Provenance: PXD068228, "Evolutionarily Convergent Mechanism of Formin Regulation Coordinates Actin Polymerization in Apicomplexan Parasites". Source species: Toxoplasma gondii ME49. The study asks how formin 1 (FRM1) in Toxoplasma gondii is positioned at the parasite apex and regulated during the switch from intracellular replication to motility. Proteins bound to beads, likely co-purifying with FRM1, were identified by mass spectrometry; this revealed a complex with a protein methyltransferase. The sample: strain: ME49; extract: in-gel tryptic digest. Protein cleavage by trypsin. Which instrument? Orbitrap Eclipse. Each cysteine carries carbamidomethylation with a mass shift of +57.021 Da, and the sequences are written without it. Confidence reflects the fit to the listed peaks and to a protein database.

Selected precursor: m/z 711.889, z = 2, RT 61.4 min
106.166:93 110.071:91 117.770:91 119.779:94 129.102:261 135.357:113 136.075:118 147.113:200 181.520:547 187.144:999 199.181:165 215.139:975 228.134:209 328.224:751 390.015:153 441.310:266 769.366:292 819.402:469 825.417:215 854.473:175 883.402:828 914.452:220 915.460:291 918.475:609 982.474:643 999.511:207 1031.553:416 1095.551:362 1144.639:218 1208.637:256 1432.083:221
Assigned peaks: 147.113 y1, 769.366 y6, 883.402 y7, 982.474 y8, 1095.551 y9, 1208.637 y10, 215.139 b2, 328.224 b3, 441.310 b4, 129.102 y1-H2O, 819.402 y7-CH4SO, 918.475 y8-CH4SO, 1031.553 y9-CH4SO, 1144.639 y10-CH4SO, 187.144 a2
Proposed peptide: TLLLVNSM(ox)M(ox)QIK
Confidence: very high, 99%
Other contenders: none
Modified residues: oxidation on M8 and oxidation on M9
Chemical formula: C61H111N15O19S2
Monoisotopic mass: 1421.7622 Da
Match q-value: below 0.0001
Protein: Transmembrane protein (TGME49_225150, S8EXB9)
Species: Toxoplasma gondii